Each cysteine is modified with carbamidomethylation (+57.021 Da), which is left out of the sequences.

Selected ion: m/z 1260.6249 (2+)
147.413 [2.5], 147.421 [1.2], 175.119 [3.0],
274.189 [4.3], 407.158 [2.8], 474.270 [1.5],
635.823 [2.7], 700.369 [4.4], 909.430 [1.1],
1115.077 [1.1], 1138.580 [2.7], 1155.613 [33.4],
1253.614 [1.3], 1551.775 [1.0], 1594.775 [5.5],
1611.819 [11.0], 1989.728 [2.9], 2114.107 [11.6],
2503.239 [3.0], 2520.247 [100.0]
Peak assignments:
m/z 175.119: y1
m/z 274.189: y2
m/z 407.158: b3
m/z 474.270: y4
m/z 635.823: y11^2+
m/z 700.369: y6
m/z 909.430: b7
m/z 1115.077: y19^2+
m/z 1138.580: y10-NH3
m/z 1155.613: y10
m/z 1253.614: y11-NH3
m/z 1594.775: y14-NH3
m/z 1611.819: y14
m/z 2114.107: y18
m/z 2520.247: parent
Best candidate: YQDIFLEPMLN[+0.9840]GLREPEAEVR (prob. 90%)
Error: -0.5 ppm | Explained intensity: 95% | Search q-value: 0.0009 | Order not shown by the fragments: Y1-Q2, I4-E7, P8-L10, G12-E15, P16-E17, A18-E19

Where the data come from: Species listed for the study: Spodoptera frugiperda and Trichoplusia ni. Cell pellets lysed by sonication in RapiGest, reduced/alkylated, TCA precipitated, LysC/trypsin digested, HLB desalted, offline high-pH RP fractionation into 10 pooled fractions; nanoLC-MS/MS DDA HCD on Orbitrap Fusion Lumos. Proteins were cut into peptides with trypsin. Fragments with a clear isotope pattern were recalculated as singly charged ions.